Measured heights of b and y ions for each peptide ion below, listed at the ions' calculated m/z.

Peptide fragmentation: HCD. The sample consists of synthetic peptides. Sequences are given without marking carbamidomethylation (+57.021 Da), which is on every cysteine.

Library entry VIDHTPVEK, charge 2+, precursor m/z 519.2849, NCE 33
[825.41, 999] (y7); [472.28, 779] (y4); [147.11, 709] (y1); [566.29, 599] (b5); [413.21, 420] (y7++);
[469.75, 400] (y8++); [710.38, 380] (y6); [573.32, 280] (y5); [276.16, 250] (y2); [355.70, 250] (y6++);
[213.16, 230] (b2)

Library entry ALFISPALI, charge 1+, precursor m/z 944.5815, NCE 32
[332.20, 999] (b3); [413.28, 889] (y4); [185.13, 450] (b2); [245.19, 390] (y2); [500.31, 230] (y5);
[532.31, 160] (b5); [445.28, 120] (b4); [700.40, 100] (b7); [316.22, 70] (y3); [629.37, 60] (b6);
[813.49, 30] (b8); [132.10, 10] (y1)

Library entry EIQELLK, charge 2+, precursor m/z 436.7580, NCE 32
[147.11, 999] (y1); [260.20, 855] (y2); [630.38, 788] (y5); [502.32, 699] (y4); [373.28, 444] (y3);
[371.19, 366] (b3); [243.13, 211] (b2); [315.69, 44] (y5++); [743.47, 44] (y6); [500.24, 33] (b4);
[372.24, 11] (y6++)

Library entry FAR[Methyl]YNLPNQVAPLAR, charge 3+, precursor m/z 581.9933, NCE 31
[527.33, 999] (y5); [779.42, 789] (b6); [456.29, 539] (y4); [626.40, 519] (y6); [666.34, 200] (b5);
[678.38, 200] (y12++); [559.79, 180] (b9++); [754.46, 180] (y7); [990.52, 170] (b8); [228.65, 140] (y4++);
[868.50, 140] (y8); [175.12, 100] (y1); [438.74, 90] (b7++); [483.28, 90] (y9++); [495.76, 90] (b8++);
[965.55, 90] (y9); [1118.57, 70] (b9); [219.11, 60] (b2); [264.17, 40] (y5++); [359.24, 40] (y3);
[609.32, 40] (b10++); [246.16, 30] (y2); [333.67, 20] (b5++); [1217.64, 20] (b10); [389.23, 10] (b3)

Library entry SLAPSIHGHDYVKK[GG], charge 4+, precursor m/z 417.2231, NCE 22
[465.58, 999] (y11+++); [489.26, 969] (y12+++); [201.12, 320] (b2); [649.34, 280] (y10++); [697.86, 180] (y11++);
[549.28, 70] (y8++); [433.23, 50] (y10+++); [605.82, 50] (y9++); [272.16, 40] (b3); [480.75, 40] (y7++);
[651.38, 30] (y4); [766.41, 30] (y5); [261.16, 20] (y1); [389.25, 20] (y2); [452.24, 20] (y6++);
[488.32, 20] (y3); [903.47, 10] (y6)

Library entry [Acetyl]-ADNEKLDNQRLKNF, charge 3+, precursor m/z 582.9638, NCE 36
[166.09, 999] (y1); [1034.54, 919] (y8); [638.36, 809] (y10++); [1147.62, 789] (y9); [229.08, 599] (b2);
[919.51, 589] (y7); [574.31, 470] (y9++); [280.13, 430] (y2); [343.12, 420] (b3); [517.77, 370] (y8++);
[613.79, 350] (b10++); [472.17, 340] (b4); [702.88, 330] (y11++); [677.41, 320] (y5); [734.38, 320] (b12++);
[828.37, 270] (b7); [713.35, 260] (b6); [817.42, 260] (y13++); [408.22, 240] (y3); [460.26, 240] (y7++);
[805.47, 190] (y6); [759.90, 140] (y12++); [791.40, 110] (b13++); [1275.72, 100] (y10)

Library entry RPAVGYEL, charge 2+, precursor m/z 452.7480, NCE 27
[773.39, 999] (b7); [644.35, 879] (b6); [132.10, 589] (y1); [481.29, 539] (b5); [424.27, 180] (b4);
[261.14, 50] (y2); [387.20, 50] (b7++); [322.68, 40] (b6++); [325.20, 40] (b3); [254.16, 30] (b2);
[241.15, 10] (b5++)

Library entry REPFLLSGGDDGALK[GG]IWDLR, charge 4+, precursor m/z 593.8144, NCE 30
[643.36, 999] (b5); [530.27, 480] (b4); [589.31, 350] (y4); [808.90, 340] (y14++); [702.39, 330] (y5);
[288.20, 320] (y2); [756.44, 210] (b6); [944.53, 180] (y6); [765.39, 150] (y13++); [403.23, 130] (y3);
[1057.62, 110] (y7); [736.88, 70] (y12++); [865.45, 60] (y15++); [175.12, 50] (y1); [708.37, 50] (y11++);
[322.18, 40] (b5++); [378.72, 40] (b6++); [383.20, 40] (b3); [472.77, 40] (y6++); [529.31, 40] (y7++);
[1185.67, 40] (y9); [286.15, 30] (b2); [422.24, 30] (b7++); [593.34, 30] (y9++); [650.85, 30] (y10++);
[1128.65, 30] (y8); [843.47, 20] (b7); [1300.70, 20] (y10); [564.83, 10] (y8++); [657.34, 10] (b17+++);
[658.32, 10] (b13++)

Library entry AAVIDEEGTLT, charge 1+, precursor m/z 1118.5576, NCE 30
[242.15, 999] (b3); [728.35, 270] (b7); [355.23, 250] (b4); [599.30, 220] (b6); [470.26, 200] (b5);
[785.37, 90] (b8); [886.42, 90] (b9); [143.08, 70] (b2); [233.15, 50] (y2); [999.50, 30] (b10)